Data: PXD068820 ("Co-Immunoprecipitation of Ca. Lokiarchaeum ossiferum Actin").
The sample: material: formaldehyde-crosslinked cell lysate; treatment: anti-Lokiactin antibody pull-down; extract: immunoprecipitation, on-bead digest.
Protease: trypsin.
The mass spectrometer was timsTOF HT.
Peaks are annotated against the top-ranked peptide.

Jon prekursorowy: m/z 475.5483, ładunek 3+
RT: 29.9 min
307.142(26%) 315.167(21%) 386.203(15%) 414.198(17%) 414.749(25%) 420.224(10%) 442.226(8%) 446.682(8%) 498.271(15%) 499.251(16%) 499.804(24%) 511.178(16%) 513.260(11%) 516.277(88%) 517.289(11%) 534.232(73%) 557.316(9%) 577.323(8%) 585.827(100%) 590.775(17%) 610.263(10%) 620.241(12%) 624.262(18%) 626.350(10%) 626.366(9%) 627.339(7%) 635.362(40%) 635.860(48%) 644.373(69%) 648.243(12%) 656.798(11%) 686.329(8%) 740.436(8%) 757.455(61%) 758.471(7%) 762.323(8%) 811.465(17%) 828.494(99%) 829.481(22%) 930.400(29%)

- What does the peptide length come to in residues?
  11 residues in total.

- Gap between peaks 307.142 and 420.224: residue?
  The gap is 113.082, which matches leucine or isoleucine (L/I), residue mass 113.084.

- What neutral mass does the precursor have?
  Applying (m/z − 1.00728) × 3 yields 1423.623 Da.

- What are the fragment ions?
  534.232 = y8 2+, 930.400 = y7, 307.142 = y2, 590.775 = y9 2+, 420.224 = y3, 610.263 = b5, 686.329 = y5

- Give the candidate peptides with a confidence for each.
  * (ac)-AMLHDEEHIC(cam)K, probability 0.99

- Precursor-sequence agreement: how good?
  The calculated m/z equals 475.5481; accordingly, the error equals +0.5 ppm.

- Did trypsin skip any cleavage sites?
  No, none.

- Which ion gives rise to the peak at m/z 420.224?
  The ion y3 accounts for m/z 420.224: the last 3 residues (ICK), charge 1+.